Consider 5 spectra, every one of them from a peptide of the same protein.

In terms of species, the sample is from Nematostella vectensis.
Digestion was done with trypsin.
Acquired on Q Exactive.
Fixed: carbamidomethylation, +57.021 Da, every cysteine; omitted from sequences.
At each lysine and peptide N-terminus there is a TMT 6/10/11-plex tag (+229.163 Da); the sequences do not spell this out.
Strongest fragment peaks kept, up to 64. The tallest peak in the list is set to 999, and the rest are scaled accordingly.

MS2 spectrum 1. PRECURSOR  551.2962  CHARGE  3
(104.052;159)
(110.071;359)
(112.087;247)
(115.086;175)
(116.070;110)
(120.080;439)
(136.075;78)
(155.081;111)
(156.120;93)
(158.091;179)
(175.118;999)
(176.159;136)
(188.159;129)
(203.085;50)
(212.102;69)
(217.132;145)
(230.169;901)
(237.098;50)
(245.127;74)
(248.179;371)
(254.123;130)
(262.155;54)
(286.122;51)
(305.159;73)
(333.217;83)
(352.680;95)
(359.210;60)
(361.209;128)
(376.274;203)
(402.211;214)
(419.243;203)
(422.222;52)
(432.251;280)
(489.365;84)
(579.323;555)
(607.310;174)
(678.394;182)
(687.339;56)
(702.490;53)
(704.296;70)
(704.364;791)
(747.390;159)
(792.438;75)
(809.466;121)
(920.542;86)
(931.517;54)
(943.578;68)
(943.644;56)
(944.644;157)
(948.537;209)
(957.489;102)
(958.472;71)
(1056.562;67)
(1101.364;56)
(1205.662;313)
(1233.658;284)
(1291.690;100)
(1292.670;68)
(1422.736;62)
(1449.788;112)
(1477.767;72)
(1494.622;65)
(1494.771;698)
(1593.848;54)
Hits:
- MAFVNRPGMPFR | 99%
Explained peaks: y1 175.118, y3 419.243, y5 607.310, y6 704.364, y6^2 352.680, y11 1291.690, b1 361.209, b2 432.251, b3 579.323, b4 678.394, b5 792.438, b6 948.537, b9 1233.658, b11 1477.767, y1-17 158.091, y2-17 305.159, y3-17 402.211, y6-17 687.339, y7-17^2 422.222, y8-17 957.489, y9-17 1056.562, b6-17 931.517, a1 333.217, a6 920.542, a9 1205.662, a11 1449.788, int(PGM) 286.122, imm(M) 104.052, imm(R-17) 112.087, imm(F) 120.080

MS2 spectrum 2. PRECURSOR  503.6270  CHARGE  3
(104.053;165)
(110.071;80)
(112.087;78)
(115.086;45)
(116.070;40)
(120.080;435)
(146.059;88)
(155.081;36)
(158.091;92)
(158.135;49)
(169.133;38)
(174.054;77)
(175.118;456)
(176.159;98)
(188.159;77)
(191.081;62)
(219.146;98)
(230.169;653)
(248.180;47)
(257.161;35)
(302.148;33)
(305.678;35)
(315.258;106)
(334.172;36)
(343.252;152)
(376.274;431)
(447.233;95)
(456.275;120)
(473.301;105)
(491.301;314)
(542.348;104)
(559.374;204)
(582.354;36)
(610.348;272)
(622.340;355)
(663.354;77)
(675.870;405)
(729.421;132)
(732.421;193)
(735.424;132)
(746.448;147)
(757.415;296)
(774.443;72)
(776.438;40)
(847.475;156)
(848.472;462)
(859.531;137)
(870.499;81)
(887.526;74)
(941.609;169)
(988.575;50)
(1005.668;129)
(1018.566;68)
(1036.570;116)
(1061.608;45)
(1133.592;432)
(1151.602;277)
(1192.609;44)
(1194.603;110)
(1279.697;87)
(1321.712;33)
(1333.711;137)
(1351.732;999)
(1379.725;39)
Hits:
- SRPGFLMDK | 99%
Explained peaks: y1 376.274, y2 491.301, y3 622.340, y4 735.424, y7 1036.570, b2 473.301, b5 774.443, b6 887.526, b7 1018.566, b8 1133.592, b2-17 456.275, b4-17 610.348, b4-17^2 305.678, b5-17 757.415, b6-17 870.499, a5 746.448, a6 859.531, int(PGF) 302.148, imm(M) 104.053, imm(R-17) 112.087, imm(F) 120.080, whole tag 230.169

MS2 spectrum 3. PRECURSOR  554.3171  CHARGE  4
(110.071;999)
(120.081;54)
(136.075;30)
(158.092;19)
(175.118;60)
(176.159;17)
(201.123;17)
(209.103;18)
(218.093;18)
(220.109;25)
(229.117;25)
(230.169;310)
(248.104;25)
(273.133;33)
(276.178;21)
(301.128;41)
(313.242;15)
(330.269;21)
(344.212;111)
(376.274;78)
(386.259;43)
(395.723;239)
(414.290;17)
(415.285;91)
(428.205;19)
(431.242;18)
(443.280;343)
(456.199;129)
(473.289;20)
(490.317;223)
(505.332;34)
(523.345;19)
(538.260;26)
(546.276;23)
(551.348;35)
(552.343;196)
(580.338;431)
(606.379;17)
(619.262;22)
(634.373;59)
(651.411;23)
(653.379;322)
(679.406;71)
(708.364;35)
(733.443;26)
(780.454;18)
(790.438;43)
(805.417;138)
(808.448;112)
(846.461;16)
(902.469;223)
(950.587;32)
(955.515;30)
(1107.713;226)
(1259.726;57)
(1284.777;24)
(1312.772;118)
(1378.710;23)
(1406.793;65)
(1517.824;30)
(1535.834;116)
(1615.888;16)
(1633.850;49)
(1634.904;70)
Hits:
- NVHVEFKPPGIESFR | 99%
Explained peaks: y1 175.118, y4 538.260, y6 708.364, y7 805.417, y8 902.469, y9 1259.726, y10 1406.793, y11 1535.834, y12 1634.904, b1 344.212, b2 443.280, b3 580.338, b4 679.406, b5 808.448, b6 955.515, b7 1312.772, y1-17 158.092, y11-18 1517.824, b5-18 790.438, b5-18^2 395.723, a2 415.285, a3 552.343, a4 651.411, a5 780.454, a7 1284.777, int(VE-28) 201.123, int(VE) 229.117, int(FK) 505.332, int(EFK) 634.373, int(VEFK) 733.443, imm(H) 110.071, imm(F) 120.081, whole tag 230.169

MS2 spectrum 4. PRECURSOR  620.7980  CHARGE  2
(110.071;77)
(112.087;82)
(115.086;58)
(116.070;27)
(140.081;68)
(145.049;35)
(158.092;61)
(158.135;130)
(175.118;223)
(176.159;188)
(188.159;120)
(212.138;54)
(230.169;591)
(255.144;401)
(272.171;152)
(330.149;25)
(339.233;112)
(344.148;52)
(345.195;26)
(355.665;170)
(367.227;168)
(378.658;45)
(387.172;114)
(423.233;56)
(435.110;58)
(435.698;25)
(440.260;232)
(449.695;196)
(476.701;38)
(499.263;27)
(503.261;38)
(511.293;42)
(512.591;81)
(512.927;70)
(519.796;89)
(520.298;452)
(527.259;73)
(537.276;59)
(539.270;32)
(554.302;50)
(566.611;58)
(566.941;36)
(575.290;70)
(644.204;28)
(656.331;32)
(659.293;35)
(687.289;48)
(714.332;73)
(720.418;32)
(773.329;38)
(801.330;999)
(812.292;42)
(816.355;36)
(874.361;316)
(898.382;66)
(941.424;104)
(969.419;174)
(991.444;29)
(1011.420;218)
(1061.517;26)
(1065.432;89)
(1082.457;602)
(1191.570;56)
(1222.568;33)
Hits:
- HCCNPAPR | 99%
Explained peaks: y1 175.118, y2 272.171, y4 440.260, y5 554.302, y6 714.332, y7 874.361, b1 367.227, b2 527.259, b3 687.289, b4 801.330, b5 898.382, b5^2 449.695, b6 969.419, y1-17 158.092, y2-17 255.144, y4-17 423.233, y5-17 537.276, b6-17^2 476.701, a1 339.233, a2 499.263, a3 659.293, a6 941.424, int(CCN) 435.110, imm(H) 110.071, imm(R-17) 112.087, whole tag 230.169

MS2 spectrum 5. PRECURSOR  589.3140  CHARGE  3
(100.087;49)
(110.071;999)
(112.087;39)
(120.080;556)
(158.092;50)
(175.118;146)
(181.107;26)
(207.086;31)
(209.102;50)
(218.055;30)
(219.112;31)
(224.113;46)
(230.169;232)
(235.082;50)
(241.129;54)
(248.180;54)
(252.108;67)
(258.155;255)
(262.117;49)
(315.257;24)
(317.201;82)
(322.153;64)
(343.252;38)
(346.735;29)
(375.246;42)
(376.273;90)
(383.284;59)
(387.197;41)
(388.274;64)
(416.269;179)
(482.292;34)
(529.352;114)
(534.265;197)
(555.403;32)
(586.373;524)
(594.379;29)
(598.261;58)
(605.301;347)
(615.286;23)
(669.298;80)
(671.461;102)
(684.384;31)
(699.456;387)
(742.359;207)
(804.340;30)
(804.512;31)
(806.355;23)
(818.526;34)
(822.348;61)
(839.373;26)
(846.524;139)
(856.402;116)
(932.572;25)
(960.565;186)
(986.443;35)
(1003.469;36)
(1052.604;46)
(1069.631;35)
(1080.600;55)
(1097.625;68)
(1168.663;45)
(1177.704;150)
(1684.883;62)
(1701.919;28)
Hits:
- SVLGLFNHAFEM(ox)R | 99%
Explained peaks: y1 175.118, y2 322.153, y4 598.261, y5 669.298, y6 806.355, b1 317.201, b2 416.269, b3 529.352, b4 586.373, b5 699.456, b6 846.524, b7 960.565, b8 1097.625, b9 1168.663, y1-17 158.092, y2-64 258.155, y3-64 387.197, y4-64 534.265, y5-64 605.301, y6-64 742.359, y7-64 856.402, y8-64 1003.469, b8-17 1080.600, a2 388.274, a5 671.461, a6 818.526, a7 932.572, a8 1069.631, int(HA-28) 181.107, int(HA) 209.102, int(AF) 219.112, int(NH-28) 224.113, int(NH) 252.108, int(FN) 262.117, imm(H) 110.071, imm(R-17) 112.087, imm(F) 120.080, whole tag 230.169

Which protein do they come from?
Nck-associated protein 1 homolog (napA, A7RU46).

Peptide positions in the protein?
SRPGFLMDK (42-50), SVLGLFNHAFEMR (152-164), HCCNPAPR (383-390), NVHVEFKPPGIESFR (652-666), MAFVNRPGMPFR (812-823).

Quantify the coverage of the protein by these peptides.
The coverage comes to 57 of 1120 residues, or 5%.